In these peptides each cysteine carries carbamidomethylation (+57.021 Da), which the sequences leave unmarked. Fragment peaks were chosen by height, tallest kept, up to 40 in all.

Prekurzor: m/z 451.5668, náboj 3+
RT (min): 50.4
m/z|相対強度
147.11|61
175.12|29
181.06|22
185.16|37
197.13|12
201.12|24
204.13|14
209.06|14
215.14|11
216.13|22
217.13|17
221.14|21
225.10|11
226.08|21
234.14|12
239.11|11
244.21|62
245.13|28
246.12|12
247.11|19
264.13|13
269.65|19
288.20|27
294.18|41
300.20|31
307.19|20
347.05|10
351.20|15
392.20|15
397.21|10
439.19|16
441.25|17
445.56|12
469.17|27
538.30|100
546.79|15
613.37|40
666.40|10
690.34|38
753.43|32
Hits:
1. QNEDLSKPFFK (confidence 0.99)
Molecular formula: C62H93N15O19
Monoisotopic mass: 1351.6772 Da
Backbone bonds with an ion: 6 of 10
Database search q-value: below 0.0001
Measured neutral mass: 1351.679 Da
Residues whose order the peaks leave open: Q1-L5
Peak identities:
m/z 147.11: y1+
m/z 225.10: b2-H2O+
m/z 226.08: b2-NH3+
m/z 269.65: y4++
m/z 294.18: y2+
m/z 392.20: PFF internal
m/z 441.25: y3+
m/z 445.56: p-H2O+++
m/z 469.17: b4-H2O+
m/z 538.30: y4+
m/z 546.79: y9-H2O++
m/z 666.40: y5+
m/z 753.43: y6+

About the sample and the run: The specimen is from Entamoeba histolytica HM-1:IMSS. The study asks which proteins bind the Rho small GTPase EhRacM, a negative regulator of macropinocytosis in Entamoeba histolytica. HA-tagged EhRacM and an empty HA vector (mock) were expressed in trophozoites, crosslinked, and immunoprecipitated with anti-HA. Three independent co-IP pairs were analysed by shotgun proteomics. The sample: strain: HM-1:IMSS; material: trophozoites; genotype: HA-EhRacM overexpression; treatment: DSP crosslinking; medium: BIS medium; extract: anti-HA co-immunoprecipitation eluate. Proteolysis was carried out with trypsin. The mass spectrometer was Orbitrap Fusion Lumos.